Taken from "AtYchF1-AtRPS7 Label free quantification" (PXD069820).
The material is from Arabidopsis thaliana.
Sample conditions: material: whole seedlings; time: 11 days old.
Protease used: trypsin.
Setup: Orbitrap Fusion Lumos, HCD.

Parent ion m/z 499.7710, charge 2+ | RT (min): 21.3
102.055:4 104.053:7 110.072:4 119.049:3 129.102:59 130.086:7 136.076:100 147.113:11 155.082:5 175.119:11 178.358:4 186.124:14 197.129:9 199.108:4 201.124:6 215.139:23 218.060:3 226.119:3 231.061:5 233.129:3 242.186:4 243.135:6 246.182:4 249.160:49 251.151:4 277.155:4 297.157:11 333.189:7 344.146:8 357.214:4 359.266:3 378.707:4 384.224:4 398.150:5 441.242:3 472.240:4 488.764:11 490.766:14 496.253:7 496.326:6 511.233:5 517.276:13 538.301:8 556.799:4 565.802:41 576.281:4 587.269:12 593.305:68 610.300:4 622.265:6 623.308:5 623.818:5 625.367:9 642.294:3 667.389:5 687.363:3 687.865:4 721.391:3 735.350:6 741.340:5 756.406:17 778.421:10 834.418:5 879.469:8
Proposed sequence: ELMEHLVK
Certainty: secure
Mods: none
Elemental formula: C44H75N11O13S
Calculated mass: 997.5267 Da
Mass error: +0.8 ppm
Backbone bonds with an ion: 6 of 7
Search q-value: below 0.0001
Observed mass: 997.527 Da
Ion assignments: 102.055: a1; 104.053: immonium M; 110.072: immonium H; 129.102: y1-H2O; 130.086: y1-NH3; 147.113: y1; 215.139: a2; 243.135: b2; 246.182: y2; 359.266: y3; 378.707: y6 2+; 490.766: precursor-H2O 2+; 496.326: y4; 622.265: b5-H2O; 625.367: y5; 735.350: b6-H2O; 756.406: y6; 834.418: b7-H2O
Probable co-eluting peptide: YIDDLKDPGPTGKPYSAR, charge 4, m/z 499.01; its peaks: 175.119: y1; 277.155: b2; 333.189: y3; 496.253: y4; 593.305: y5; 778.421: y7; 879.469: y8